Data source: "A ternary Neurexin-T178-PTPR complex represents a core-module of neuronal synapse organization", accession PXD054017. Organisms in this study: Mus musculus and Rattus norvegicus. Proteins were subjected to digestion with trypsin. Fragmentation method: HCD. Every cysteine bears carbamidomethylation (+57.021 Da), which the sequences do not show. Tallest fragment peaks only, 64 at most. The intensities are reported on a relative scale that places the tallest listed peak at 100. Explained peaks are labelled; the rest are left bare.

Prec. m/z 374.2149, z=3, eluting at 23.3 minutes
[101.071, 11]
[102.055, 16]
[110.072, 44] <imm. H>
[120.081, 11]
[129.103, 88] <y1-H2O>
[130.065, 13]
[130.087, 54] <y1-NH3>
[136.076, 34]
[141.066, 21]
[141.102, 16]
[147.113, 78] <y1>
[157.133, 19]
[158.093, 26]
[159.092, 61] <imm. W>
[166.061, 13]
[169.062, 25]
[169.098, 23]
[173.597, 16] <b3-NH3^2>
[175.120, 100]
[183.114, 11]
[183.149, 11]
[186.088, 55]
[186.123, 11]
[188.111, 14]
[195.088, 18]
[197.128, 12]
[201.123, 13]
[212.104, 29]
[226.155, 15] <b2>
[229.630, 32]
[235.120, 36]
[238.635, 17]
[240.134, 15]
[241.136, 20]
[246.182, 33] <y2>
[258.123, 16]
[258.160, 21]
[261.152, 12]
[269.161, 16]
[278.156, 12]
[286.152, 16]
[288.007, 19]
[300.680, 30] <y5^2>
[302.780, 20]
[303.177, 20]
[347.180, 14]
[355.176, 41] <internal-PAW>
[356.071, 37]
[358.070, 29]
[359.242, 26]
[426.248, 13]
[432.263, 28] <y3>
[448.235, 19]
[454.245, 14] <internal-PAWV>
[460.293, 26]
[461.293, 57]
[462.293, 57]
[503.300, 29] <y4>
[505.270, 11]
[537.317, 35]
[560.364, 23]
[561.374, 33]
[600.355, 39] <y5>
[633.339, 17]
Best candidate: KPHGTPAWVK
Probability correct: 0.99
Modifications: none | Calculated mass: 1119.6189 Da | Intensity explained: 33% | Backbone bonds with an ion: 6 of 9 | Precursor neutral mass: 1119.623 Da | Order not shown by the fragments: K1-P2, H3-T5